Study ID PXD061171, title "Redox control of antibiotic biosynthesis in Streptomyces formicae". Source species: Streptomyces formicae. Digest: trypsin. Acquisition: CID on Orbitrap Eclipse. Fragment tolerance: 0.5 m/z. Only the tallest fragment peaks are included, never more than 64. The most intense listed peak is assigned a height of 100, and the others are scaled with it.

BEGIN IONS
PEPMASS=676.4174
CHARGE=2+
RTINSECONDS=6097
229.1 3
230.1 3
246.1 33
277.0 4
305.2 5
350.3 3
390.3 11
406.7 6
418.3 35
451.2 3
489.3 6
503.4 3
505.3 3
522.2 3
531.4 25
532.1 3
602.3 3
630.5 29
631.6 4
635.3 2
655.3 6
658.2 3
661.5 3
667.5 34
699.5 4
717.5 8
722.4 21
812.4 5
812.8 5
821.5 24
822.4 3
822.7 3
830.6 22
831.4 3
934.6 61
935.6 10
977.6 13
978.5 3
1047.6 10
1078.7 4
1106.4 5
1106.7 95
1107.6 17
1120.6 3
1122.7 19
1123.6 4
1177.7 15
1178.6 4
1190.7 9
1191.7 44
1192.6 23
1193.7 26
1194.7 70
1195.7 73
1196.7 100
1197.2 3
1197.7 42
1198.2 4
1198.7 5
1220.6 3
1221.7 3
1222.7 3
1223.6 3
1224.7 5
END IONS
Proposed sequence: [+304.2071]-LLVSLFEAR, probability 0.99
Chemical formula: C57[13C]7H107N13[15N]2O16; Bonds covered: 8 of 8; From protein: NAD-specific glutamate dehydrogenase, large form (KY5_3163c, A0A291Q8Z4); Protein positions: 733-741; Species: Streptomyces formicae; Residues the ladder does not order: none
Peak identities:
mz,ion
1106.7,b7
934.6,y8
418.3,b1
667.5,parent-H2O++
246.1,y2
630.5,b3
531.4,b2
821.5,y7
830.6,b5
722.4,y6
1107.6,b7 M+1
1177.7,b8
977.6,b6
390.3,a1
935.6,y8 M+1
717.5,b4
1178.6,b8 M+1
631.6,b3 M+1
699.5,b4-H2O
1078.7,a7
522.2,y4
978.5,b6 M+1
831.4,b5 M+1
822.4,y7 M+1
229.1,y2-NH3
503.4,a2
505.3,y4-NH3
635.3,y5